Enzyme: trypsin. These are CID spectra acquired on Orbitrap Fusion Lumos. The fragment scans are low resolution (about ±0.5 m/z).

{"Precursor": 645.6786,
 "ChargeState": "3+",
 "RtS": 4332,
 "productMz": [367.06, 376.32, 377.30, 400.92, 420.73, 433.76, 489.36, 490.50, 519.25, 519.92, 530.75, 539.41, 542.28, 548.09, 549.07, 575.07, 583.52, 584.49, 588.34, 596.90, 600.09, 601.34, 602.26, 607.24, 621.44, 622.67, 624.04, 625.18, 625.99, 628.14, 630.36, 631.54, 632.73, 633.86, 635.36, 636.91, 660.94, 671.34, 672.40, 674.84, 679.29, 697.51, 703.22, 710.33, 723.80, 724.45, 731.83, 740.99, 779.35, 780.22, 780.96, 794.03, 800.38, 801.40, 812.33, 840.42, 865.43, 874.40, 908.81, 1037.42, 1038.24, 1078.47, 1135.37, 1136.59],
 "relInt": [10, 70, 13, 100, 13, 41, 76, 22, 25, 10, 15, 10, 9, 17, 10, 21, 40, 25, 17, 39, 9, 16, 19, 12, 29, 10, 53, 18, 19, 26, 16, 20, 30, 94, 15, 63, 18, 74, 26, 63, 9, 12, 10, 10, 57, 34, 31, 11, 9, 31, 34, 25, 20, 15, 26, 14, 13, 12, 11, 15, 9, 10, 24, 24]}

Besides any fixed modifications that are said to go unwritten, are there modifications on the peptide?
Yes. Modification entry: a TMT 6/10/11-plex tag on the N-terminus, phosphorylation on S7 and a TMT 6/10/11-plex tag on K13.

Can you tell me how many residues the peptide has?
It has 13 residues.

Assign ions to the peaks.
y1 +K(tmt) 376.32
y2 +L 489.36
y3 +V 588.34
y5 +PD 800.38
y5^2 400.92
y9^2 632.73
y10^2 +E 697.51
b3 +(tmt)-QLA 542.28
b4 +E 671.34
b8 1135.37
b11^2 +PDV 723.80
b12^2 +L 780.22
b8-H3PO4^2 519.25
y1 isotope 377.30
y2 isotope 490.50
b4 isotope 672.40

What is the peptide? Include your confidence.
(tmt)-QLAEPAS(ph)EPDVLK(tmt)
Reliability: 0.99